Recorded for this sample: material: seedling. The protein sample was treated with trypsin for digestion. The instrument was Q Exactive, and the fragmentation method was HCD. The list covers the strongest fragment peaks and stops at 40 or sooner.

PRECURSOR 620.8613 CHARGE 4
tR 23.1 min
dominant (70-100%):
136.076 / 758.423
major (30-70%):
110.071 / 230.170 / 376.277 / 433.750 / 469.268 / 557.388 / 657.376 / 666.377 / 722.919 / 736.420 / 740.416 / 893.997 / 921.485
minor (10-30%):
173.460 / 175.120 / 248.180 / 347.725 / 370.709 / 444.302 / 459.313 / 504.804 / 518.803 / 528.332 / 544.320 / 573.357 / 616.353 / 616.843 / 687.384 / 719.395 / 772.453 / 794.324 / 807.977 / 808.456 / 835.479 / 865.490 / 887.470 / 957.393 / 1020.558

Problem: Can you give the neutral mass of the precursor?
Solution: 2479.416 Da, where the mass equals 4 times (m/z − 1.00728).

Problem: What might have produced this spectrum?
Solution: (tmt)-ITLHGDAVLVSEK(tmt)DQAAVR
ID confidence: 0.99

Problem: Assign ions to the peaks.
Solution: {"Imm-H": 110.071, "y1": 175.120, "whole tag": 230.170, "b4(2+)": 347.725, "b6(2+)": 433.750, "b2": 444.302, "b7(2+)": 469.268, "b8(2+)": 518.803, "y5": 544.320, "b3": 557.388, "prec-H2O(4+)": 616.353, "y9(2+)": 616.843, "y10-H2O(2+)": 657.376, "y10(2+)": 666.377, "y11(2+)": 722.919, "b17(3+)": 736.420, "y12(2+)": 772.453, "y13(2+)": 807.977, "y14(2+)": 865.490, "y15(2+)": 893.997}

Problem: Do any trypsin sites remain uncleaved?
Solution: 1 altogether: after K13.

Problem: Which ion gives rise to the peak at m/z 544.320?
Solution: The ion observed at m/z 544.320 is y5. It represents the last 5 residues (QAAVR), charge 1+.

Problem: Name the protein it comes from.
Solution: Non-canonical heme oxygenase HOZ, chloroplastic (HOZ, Q8LDU1), residues 161 to 179 (not unique: other genes encoding it, 2).

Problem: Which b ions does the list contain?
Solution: b2, b3, b4, b6, b7, b8 and b17.